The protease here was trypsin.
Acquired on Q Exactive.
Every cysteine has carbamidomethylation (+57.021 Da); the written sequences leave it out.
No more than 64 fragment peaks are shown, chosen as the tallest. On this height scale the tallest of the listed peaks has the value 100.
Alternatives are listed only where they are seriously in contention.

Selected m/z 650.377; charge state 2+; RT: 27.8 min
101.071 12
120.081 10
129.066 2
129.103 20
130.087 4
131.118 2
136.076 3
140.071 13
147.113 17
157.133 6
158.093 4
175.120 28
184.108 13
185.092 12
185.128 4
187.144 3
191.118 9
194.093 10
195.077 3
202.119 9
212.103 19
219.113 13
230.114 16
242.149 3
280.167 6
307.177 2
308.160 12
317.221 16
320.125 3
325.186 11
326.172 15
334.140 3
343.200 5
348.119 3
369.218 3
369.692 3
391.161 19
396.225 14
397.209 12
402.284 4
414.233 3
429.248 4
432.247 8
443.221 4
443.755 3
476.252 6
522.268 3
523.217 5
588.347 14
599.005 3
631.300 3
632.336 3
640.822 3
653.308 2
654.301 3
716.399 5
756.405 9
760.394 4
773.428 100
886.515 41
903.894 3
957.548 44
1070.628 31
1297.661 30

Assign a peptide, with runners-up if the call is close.
QTLAIGQGEVKR, probability 99%

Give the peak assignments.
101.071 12 a1
120.081 10 unknown
129.066 2 unknown
129.103 20 unknown
130.087 4 unknown
131.118 2 unknown
136.076 3 unknown
140.071 13 unknown
147.113 17 unknown
157.133 6 LA-CO internal
158.093 4 y1-NH3
175.120 28 y1
184.108 13 unknown
185.092 12 unknown
185.128 4 LA internal
187.144 3 unknown
191.118 9 unknown
194.093 10 unknown
195.077 3 unknown
202.119 9 a2
212.103 19 b2-H2O
219.113 13 unknown
230.114 16 b2
242.149 3 AIG internal
280.167 6 unknown
307.177 2 unknown
308.160 12 unknown
317.221 16 unknown
320.125 3 unknown
325.186 11 b3-H2O
326.172 15 b3-NH3
334.140 3 unknown
343.200 5 b3
348.119 3 unknown
369.218 3 unknown
369.692 3 unknown
391.161 19 unknown
396.225 14 b4-H2O
397.209 12 b4-NH3
402.284 4 y3
414.233 3 b4
429.248 4 unknown
432.247 8 unknown
443.221 4 unknown
443.755 3 y8++
476.252 6 unknown
522.268 3 unknown
523.217 5 unknown
588.347 14 y5
599.005 3 unknown
631.300 3 unknown
632.336 3 unknown
640.822 3 unknown
653.308 2 unknown
654.301 3 unknown
716.399 5 y6
756.405 9 y7-NH3
760.394 4 unknown
773.428 100 y7
886.515 41 y8
903.894 3 unknown
957.548 44 y9
1070.628 31 y10
1297.661 30 unknown